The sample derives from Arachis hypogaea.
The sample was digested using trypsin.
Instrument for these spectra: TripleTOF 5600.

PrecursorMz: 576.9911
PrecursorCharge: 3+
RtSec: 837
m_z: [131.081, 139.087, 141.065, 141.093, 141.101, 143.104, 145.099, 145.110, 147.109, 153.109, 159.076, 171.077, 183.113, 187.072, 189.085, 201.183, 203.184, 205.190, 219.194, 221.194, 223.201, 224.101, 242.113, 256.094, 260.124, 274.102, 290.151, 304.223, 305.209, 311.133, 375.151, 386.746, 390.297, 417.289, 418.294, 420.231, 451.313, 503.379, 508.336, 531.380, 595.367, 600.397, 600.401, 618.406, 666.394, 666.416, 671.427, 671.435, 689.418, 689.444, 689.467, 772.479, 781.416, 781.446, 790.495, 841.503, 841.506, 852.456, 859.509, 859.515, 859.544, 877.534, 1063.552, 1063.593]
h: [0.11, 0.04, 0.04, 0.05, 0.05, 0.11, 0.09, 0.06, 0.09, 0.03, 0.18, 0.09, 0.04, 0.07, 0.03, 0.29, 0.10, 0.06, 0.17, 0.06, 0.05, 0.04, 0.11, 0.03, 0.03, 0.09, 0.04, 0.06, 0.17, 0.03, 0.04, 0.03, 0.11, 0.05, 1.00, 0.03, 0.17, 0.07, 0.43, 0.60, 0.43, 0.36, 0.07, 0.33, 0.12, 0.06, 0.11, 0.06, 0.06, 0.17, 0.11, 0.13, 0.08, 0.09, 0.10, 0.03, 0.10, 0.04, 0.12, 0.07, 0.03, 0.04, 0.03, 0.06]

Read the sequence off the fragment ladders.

The precursor at m/z 576.9911 with charge 3+ has a neutral mass of 1727.951 Da.

y series read C-terminus first; origin at water plus a proton (19.018):
y1 451.313: +432.295 = K(+304.21)
y2 508.336: +57.023 = G
y3 595.367: +87.031 = S
y4 666.416: +71.049 = A
y5 781.446: +115.030 = D
MH+ - last y ion: 947.51 = residues not identified by this step

b ladder as read from the N-terminus, with a proton (1.007) as the base:
b1 418.294: +417.287 = L/I with the terminal +304.21
b2 531.380: +113.086 = L/I
b3 618.406: +87.026 = S
b4 689.444: +71.038 = A
b5 790.495: +101.051 = T
b6 877.534: +87.039 = S
b8 1063.593: +186.059 = possibly A + D, or E + G (order not shown)

Between the cleavages of b 877.534 and y 781.446, by the precursor mass: 70.99 = A

We match the spectrum to [iTRAQ8plex]-LISATSADASGK[iTRAQ8plex], calculated mass 1727.988 Da. The ladders do not distinguish L from I.

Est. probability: 99%
Matched peaks:
b1	418.29
b2	531.38
y2	508.34
y3	595.37
b3	618.41
SA internal	159.08
y1	451.31
cleaved tag	305.21
b4	689.44
b5-18	772.48
SA-28 internal	131.08
SAT-18 internal	242.11
a1	390.30
b5	790.50
SAD internal	274.10
TS-18 internal	171.08
y5	781.45
b6-18	859.52
b3-18	600.40
a2	503.38
AD internal	187.07
y4	666.42
b8	1063.59
b4-18	671.44
b6	877.53
TSAD internal	375.15
SA-18 internal	141.07
y6	852.46
TS internal	189.09
SAT internal	260.12
SAD-18 internal	256.09